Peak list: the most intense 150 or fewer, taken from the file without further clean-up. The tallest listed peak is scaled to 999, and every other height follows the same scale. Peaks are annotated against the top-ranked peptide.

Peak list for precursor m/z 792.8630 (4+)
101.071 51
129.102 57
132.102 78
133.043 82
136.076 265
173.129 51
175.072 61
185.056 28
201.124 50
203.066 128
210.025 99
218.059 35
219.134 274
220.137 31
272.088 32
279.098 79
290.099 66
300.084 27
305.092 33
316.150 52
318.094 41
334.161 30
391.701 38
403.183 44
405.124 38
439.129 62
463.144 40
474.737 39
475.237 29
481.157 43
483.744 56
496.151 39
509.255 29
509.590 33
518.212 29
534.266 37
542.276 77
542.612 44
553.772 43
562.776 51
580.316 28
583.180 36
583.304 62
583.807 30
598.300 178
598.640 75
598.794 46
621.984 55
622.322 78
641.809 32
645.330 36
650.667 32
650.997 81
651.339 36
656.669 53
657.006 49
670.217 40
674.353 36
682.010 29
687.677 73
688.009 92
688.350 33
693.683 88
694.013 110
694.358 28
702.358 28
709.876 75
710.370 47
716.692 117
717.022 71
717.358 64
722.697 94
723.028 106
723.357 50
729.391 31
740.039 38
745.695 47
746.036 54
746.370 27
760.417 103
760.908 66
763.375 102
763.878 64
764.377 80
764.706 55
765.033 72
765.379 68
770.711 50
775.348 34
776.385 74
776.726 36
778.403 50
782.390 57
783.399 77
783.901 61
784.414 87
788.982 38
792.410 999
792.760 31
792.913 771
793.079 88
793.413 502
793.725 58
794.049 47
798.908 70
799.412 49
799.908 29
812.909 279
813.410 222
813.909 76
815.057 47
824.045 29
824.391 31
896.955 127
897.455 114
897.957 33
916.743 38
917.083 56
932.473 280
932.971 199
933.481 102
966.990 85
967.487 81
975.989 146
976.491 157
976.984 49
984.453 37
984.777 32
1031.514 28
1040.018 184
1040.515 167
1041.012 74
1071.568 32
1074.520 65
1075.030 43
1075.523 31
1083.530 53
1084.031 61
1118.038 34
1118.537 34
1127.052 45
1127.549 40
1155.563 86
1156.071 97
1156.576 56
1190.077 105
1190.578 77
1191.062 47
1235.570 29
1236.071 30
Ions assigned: 132.102 (y1), 219.134 (y2), 334.161 (y3), 782.390 (b8), 391.701 (b8++), 483.744 (b10++), 534.266 (b11++), 562.776 (b12++), 598.300 (b13++), 641.809 (b14++), 763.375 (b16++), 509.255 (b16+++), 812.909 (b17++), 542.276 (b17+++), 896.955 (b19++), 932.473 (b20++), 621.984 (b20+++), 975.989 (b21++), 650.997 (b21+++), 1040.018 (b22++), 693.683 (b22+++), 1083.530 (b23++), 722.697 (b23+++), 1127.052 (b24++), 1155.563 (b25++), 770.711 (b25+++), 1235.570 (b26++), 824.045 (b26+++), 916.743 (b28+++), 201.124 (y2-H2O), 316.150 (y3-H2O), 403.183 (y4-H2O), 518.212 (y5-H2O), 474.737 (b10-H2O++), 553.772 (b12-H2O++), 966.990 (b21-H2O++), 1031.514 (b22-NH3++), 1074.520 (b23-H2O++), 1118.038 (b24-H2O++), 175.072 (internal SS), 185.056 (internal DS-H2O), 203.066 (internal DS), 218.059 (internal GC[+57.0215]), 272.088 (internal SDS-H2O), 279.098 (internal YD), 290.099 (internal SDS), 300.084 (internal DSD-H2O), 305.092 (internal SGC[+57.0215]), 318.094 (internal DSD), 405.124 (internal DSDS), 439.129 (internal C[+57.0215]YD), 481.157 (internal YDSD), 496.151 (internal GC[+57.0215]YD), 101.071 (immonium Q), 133.043 (immonium C(cam)), 136.076 (immonium Y), 220.137 (y2 isotope), 475.237 (b10-H2O++ isotope), 509.590 (b16+++ isotope), 542.612 (b17+++ isotope), 622.322 (b20+++ isotope), 694.013 (b22+++ isotope), 723.028 (b23+++ isotope), 723.357 (b23+++ 2nd isotope), 763.878 (b16++ isotope), 764.377 (b16++ 2nd isotope), 813.410 (b17++ isotope), 813.909 (b17++ 2nd isotope), 897.455 (b19++ isotope), 897.957 (b19++ 2nd isotope), 917.083 (b28+++ isotope), 932.971 (b20++ isotope), 933.481 (b20++ 2nd isotope), 967.487 (b21-H2O++ isotope), 976.491 (b21++ isotope), 976.984 (b21++ 2nd isotope), 1040.515 (b22++ isotope), 1041.012 (b22++ 2nd isotope), 1075.030 (b23-H2O++ isotope), 1075.523 (b23-H2O++ 2nd isotope), 1084.031 (b23++ isotope), 1118.537 (b24-H2O++ isotope), 1127.549 (b24++ isotope), 1156.071 (b25++ isotope), 1156.576 (b25++ 2nd isotope), 1236.071 (b26++ isotope)
Putative IDs:
* AVSRHGSSPSTGASSRVPAASQSSGC[+57.0215]YDSDSL, probability 0.99
Molecular formula: C126H202N42O52S
Calculated mass: 3167.4174 Da
Precursor mass error: +1.7 ppm
Explained intensity: 55%
From protein: F-box only protein 41 (FBXO41, Q8TF61)
Protein's organism: Homo sapiens
Stretches of unproven order: A1-S8, P9-S10, S15-R16, P18-A19, Y27-D28

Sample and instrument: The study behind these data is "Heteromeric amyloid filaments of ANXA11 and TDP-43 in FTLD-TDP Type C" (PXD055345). The origin of the sample is Homo sapiens. The digestion used chymotrypsin. MS2 spectra: HCD, acquired on Q Exactive Plus.